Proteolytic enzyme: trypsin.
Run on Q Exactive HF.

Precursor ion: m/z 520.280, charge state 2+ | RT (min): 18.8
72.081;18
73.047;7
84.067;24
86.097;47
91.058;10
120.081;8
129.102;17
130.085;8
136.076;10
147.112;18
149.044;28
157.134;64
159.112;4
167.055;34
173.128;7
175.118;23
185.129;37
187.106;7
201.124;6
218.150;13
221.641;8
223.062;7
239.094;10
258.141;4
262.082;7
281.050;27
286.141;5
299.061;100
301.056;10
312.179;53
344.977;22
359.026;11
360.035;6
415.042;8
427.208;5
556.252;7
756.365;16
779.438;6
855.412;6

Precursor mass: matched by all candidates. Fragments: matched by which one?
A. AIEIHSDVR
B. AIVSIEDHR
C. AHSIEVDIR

Candidate B, AIVSIEDHR. Ion matches (b and y): 2 for A, 6 for B and 1 for C.

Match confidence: very strong
Assigned peaks: 175.118: y1; 312.179: y2; 427.208: y3; 556.252: y4; 756.365: y6; 185.129: b2; 157.134: a2; 72.081: immonium V; 86.097: immonium L/I